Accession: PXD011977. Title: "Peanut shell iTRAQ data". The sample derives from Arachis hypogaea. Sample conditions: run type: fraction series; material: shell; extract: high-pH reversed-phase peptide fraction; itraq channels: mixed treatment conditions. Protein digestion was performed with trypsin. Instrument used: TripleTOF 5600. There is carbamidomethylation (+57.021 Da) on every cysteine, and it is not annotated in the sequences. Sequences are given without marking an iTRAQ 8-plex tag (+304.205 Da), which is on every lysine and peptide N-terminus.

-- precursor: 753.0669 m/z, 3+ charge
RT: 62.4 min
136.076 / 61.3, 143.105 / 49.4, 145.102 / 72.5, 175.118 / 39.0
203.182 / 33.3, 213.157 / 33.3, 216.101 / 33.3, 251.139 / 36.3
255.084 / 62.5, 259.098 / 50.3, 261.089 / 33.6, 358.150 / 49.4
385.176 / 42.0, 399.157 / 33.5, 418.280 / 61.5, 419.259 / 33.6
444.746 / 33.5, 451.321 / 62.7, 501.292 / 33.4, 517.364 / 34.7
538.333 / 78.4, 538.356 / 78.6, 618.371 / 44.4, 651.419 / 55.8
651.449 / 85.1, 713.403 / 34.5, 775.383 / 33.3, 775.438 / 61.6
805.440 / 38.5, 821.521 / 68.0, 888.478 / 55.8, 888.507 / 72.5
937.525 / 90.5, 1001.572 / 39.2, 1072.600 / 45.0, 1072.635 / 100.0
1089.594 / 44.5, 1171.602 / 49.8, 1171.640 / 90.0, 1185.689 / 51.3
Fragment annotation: Imm-Y at 136.08, y(1)+ at 175.12, y(9)++ at 444.75, y(10)++ at 501.29, y(14)++ at 713.40, b(3)+ at 775.38, y(9)+ at 888.48, y(10)+ at 1001.57
Peptide matches:
1) FCYGIPVDLTAGNISGLR 0.90
Modifications: only the fixed ones | Chemical formula: C94[13C]7H161N26[15N]O29S | Intensity explained: 16% | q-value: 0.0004 | Residues the ladder does not order: F1-Y3, I5-D8, T10-L17